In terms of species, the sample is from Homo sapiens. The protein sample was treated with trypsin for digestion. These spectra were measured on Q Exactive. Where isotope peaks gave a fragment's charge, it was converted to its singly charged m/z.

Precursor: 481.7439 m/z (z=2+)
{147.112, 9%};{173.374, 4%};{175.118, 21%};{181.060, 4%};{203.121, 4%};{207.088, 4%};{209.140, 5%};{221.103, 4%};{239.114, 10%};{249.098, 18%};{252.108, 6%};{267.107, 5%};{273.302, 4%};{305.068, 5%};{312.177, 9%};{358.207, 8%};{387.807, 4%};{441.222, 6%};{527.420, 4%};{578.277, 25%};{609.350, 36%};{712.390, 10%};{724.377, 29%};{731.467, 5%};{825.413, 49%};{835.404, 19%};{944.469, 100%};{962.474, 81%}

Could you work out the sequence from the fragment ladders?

Precursor m/z 481.7439 at 2+ works out to 961.473 Da neutral mass.

y series, read from the C-terminus, beginning at water plus a proton (19.018):
y1 175.118: +156.100 = R
y2 312.177: +137.059 = H
y? 609.350: +297.173 = residues left unassigned
y? 724.377: +115.027 = D
y? 825.413: +101.036 = T
Spacing between the final y ion and MH+: 137.07 = H

That gives HTD<297.173>HR; these steps do not settle the rest.

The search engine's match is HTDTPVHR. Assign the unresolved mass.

297.173: TPV, 297.169 by calculation
Calculated mass 961.473 Da; observed 961.473 Da.

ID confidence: 99%
Marked peaks: y(1) at 175.118 | b(2)-H2O at 221.103 | b(2) at 239.114 | y(2) at 312.177 | y(5) at 609.350 | y(6) at 724.377 | y(7) at 825.413 | parent at 962.474